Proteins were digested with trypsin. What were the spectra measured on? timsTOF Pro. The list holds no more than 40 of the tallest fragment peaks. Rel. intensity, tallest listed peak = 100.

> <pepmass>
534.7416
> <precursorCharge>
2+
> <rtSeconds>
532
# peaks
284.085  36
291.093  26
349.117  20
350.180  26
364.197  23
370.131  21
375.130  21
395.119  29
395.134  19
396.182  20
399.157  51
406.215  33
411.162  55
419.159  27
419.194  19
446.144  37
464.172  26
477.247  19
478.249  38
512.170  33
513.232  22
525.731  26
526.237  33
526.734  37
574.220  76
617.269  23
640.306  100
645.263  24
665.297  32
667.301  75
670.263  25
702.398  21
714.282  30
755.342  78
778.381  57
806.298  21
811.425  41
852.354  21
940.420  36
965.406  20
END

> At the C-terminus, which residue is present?
Lysine (K).

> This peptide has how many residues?
A total of 9 residues.

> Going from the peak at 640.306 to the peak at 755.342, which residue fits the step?
A difference of 115.036 is observed; it matches aspartate (D), residue mass 115.027.

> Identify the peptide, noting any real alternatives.
QANDYAC(+57.02)VK (confident, 99%)

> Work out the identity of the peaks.
640.306 y5, 755.342 y6, 574.220 b5-18, 411.162 b4-18, 940.420 y8, 406.215 y3, 526.237 p-17^2, 525.731 p-18^2, 645.263 b6-18, 852.354 y7-17, 477.247 y4

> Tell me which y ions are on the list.
y3, y4, y5, y6 and y8.

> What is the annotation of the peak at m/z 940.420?
The m/z 940.420 peak is y8, meaning the last 8 residues (ANDYACVK), charge 1+.